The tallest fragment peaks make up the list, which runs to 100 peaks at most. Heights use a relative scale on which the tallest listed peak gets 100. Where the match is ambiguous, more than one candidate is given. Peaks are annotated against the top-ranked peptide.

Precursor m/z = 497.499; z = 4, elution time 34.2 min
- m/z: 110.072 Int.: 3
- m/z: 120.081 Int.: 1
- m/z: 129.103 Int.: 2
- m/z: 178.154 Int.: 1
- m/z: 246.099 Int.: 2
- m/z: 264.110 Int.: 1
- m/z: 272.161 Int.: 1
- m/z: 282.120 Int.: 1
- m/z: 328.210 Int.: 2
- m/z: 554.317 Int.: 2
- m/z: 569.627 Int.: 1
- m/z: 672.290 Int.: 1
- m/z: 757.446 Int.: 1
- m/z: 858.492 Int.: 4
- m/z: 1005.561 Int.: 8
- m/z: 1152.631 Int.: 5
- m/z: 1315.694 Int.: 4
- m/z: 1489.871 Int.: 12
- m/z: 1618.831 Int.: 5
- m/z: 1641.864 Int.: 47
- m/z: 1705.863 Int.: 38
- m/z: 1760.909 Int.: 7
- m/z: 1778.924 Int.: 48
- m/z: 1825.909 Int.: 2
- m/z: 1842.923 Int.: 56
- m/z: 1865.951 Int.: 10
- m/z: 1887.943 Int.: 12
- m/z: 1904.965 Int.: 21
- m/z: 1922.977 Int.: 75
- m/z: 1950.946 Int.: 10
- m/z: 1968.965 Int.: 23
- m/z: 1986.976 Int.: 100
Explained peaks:
110.072  immonium H
120.081  immonium F
264.110  b3-H2O
282.120  b3
328.210  y3
554.317  y5-NH3
672.290  b6
757.446  y7
858.492  y8
1005.561  y9
1152.631  y10
1315.694  y11
1618.831  y13
1641.864  y14-CH4SO
1705.863  y14
1778.924  y15-CH4SO
1825.909  y15-NH3
1842.923  y15
1865.951  y16-CH4SO
1986.976  precursor
ID: GSHSM(ox)RYFFTSVSRPGR-(amid) (confidence 99%)
PTMs: oxidation on M5 and amidation on the C-terminus | Explained intensity: 67% | Bonds covered: 9 of 16 | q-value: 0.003 | Species: Homo sapiens | Measured neutral mass: 1985.967 Da | Order taken from the database: G1-S2, M5-R6, S11-R14, P15-R17

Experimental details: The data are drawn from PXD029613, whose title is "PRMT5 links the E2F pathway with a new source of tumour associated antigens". organism=Homo sapiens. Sample conditions: strain: HCT116; material: colon cancer cells. The peptides were analyzed without enzymatic digestion. MS used: Orbitrap Fusion Lumos.